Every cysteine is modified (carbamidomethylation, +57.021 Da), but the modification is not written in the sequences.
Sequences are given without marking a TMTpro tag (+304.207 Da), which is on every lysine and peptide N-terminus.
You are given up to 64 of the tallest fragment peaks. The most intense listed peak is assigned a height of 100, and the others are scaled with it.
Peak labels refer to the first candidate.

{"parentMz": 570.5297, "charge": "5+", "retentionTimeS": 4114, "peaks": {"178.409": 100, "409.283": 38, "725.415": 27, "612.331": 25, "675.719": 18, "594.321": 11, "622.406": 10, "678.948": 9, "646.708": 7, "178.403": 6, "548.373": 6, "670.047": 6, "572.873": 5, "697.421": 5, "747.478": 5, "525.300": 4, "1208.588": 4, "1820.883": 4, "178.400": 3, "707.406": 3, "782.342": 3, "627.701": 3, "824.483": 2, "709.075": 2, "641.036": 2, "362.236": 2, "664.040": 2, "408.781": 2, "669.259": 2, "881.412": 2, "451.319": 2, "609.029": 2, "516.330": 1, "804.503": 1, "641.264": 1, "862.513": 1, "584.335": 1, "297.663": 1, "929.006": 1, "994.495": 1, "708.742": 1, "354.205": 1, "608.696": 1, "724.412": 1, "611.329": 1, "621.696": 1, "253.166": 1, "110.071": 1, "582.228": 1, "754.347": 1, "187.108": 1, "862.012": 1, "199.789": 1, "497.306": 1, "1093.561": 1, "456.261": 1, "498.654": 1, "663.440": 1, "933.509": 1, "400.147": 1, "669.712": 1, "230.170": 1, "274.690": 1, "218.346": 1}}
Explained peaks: 110.071 is H immonium | 187.108 is internal-VS | 274.690 is y2^2 | 362.236 is b1 | 409.283 is y4^2 | 451.319 is y1 | 497.306 is a2 | 498.654 is y10^3 | 516.330 is y6^2 | 525.300 is b2 | 548.373 is y2 | 572.873 is y7^2 | 584.335 is a3 | 594.321 is b3-H2O | 608.696 is y13^3 | 609.029 is y13^3 M+1 | 612.331 is b3 | 622.406 is y8^2 | 627.701 is y14^3 | 646.708 is y15^3 | 675.719 is y16^3 | 678.948 is y9^2 | 697.421 is a4 | 707.406 is b4-H2O | 708.742 is y17^3 | 709.075 is y17^3 M+1 | 725.415 is b4 | 747.478 is y10^2 | 804.503 is y11^2 | 824.483 is b5 | 862.012 is y12^2 | 862.513 is y12^2 M+1
Leading candidate: GYSLVSGGTDNHLVLVDLRPK, confident
Modified residues: only the fixed ones
Calculated mass: 2847.6104 Da
Share of listed intensity explained: 56%
Cleavages seen: 18 of 20
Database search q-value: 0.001
Source protein: Serine hydroxymethyltransferase, mitochondrial (SHMT2, P34897)
Position in protein: 369-389
Protein's organism: Homo sapiens
Order taken from the database: V16-D17, L18-R19

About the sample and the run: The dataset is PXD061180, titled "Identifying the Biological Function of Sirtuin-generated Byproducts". This one is from Homo sapiens. Sample conditions: strain: HCT116; material: cell lysate; extract: soluble fraction after 48-58 °C heat gradient; multiplexed treatments: water control, O-acetyl-ADP-ribose, ADP-ribose, nicotinamide, NAD, AMP (1 mM each). Enzyme: trypsin. The mass spectrometer used was Orbitrap Fusion Lumos, with HCD as the fragmentation method.